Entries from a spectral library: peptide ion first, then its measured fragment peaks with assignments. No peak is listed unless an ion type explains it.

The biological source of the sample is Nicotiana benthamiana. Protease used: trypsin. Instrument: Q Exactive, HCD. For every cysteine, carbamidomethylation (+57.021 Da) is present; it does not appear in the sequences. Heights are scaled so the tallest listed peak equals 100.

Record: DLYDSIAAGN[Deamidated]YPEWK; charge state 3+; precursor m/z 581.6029
moz=159.0908; intensity=35; assignment=immonium W
moz=201.1230; intensity=100; assignment=a2
moz=229.1175; intensity=31; assignment=b2
moz=280.1465; intensity=13; assignment=y4++
moz=333.1920; intensity=35; assignment=y2
moz=348.1187; intensity=21; assignment=internal YDS-H2O
moz=366.1285; intensity=15; assignment=internal YDS
moz=392.1894; intensity=11; assignment=b3
moz=462.2369; intensity=11; assignment=y3
moz=559.2876; intensity=67; assignment=y4
moz=576.2299; intensity=14; assignment=b5-H2O
moz=594.2417; intensity=14; assignment=b5
moz=722.3475; intensity=41; assignment=y5
moz=760.3589; intensity=12; assignment=b7-H2O
moz=894.3980; intensity=45; assignment=y7
moz=965.4363; intensity=29; assignment=y8
moz=1036.4624; intensity=22; assignment=y9
Certainty: confident

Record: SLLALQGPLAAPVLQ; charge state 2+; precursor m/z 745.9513
moz=169.1331; intensity=27; assignment=internal PV-CO
moz=173.1277; intensity=14; assignment=a2
moz=185.1284; intensity=7; assignment=internal LA
moz=197.1279; intensity=32; assignment=internal PV
moz=201.1228; intensity=28; assignment=b2
moz=242.1490; intensity=9; assignment=y2-H2O
moz=243.1330; intensity=10; assignment=y2-NH3
moz=260.1597; intensity=100; assignment=y2
moz=268.1648; intensity=9; assignment=internal GPL
moz=310.2114; intensity=27; assignment=internal PVL
moz=314.2064; intensity=34; assignment=b3
moz=339.2014; intensity=7; assignment=internal GPLA
moz=353.2169; intensity=8; assignment=internal PLAA
moz=367.2330; intensity=25; assignment=b4-H2O
moz=381.2491; intensity=9; assignment=internal APVL
moz=385.2437; intensity=38; assignment=b4
moz=456.2805; intensity=83; assignment=y4
moz=470.3334; intensity=8; assignment=a5
moz=480.3184; intensity=8; assignment=b5-H2O
moz=498.3285; intensity=17; assignment=b5
moz=527.3163; intensity=22; assignment=y5
moz=626.3870; intensity=11; assignment=b6
moz=683.4124; intensity=11; assignment=b7
moz=808.4988; intensity=7; assignment=y8
moz=865.5115; intensity=10; assignment=y9
moz=893.5490; intensity=6; assignment=b9
moz=946.5665; intensity=6; assignment=b10-H2O
moz=964.5789; intensity=18; assignment=b10
moz=1017.6069; intensity=9; assignment=b11-H2O
moz=1035.6228; intensity=32; assignment=b11
moz=1231.7308; intensity=6; assignment=b13
Certainty: confident